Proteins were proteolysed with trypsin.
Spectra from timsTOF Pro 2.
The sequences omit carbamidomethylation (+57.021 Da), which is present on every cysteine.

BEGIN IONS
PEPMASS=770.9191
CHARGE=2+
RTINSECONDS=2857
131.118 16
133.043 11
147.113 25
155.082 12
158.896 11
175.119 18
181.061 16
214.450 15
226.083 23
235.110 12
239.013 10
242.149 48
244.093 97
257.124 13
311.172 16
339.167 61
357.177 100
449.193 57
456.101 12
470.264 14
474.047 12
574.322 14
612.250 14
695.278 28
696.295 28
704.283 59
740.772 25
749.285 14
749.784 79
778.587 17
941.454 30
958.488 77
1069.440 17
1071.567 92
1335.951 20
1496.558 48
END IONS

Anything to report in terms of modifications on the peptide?
No, none.

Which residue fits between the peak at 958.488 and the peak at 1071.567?
Taking the difference yields 113.079, in agreement with leucine or isoleucine (L/I), residue mass 113.084.

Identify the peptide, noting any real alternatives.
- ENLLLQQQQADLK (0.99)

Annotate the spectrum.
147.113 [y1]; 226.083 [b2-H2O]; 242.149 [LQ internal]; 244.093 [b2]; 257.124 [QQ internal]; 339.167 [b3-H2O]; 357.177 [b3]; 470.264 [b4]; 574.322 [y5]; 941.454 [y8-NH3]; 958.488 [y8]; 1071.567 [y9]

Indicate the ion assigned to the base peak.
Ion: b3. m/z: 357.177. Corresponds to the first 3 residues (ENL), charge 1+.

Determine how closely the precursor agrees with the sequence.
The error is -1.3 ppm, given a calculated m/z of 770.9201.

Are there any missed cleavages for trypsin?
No.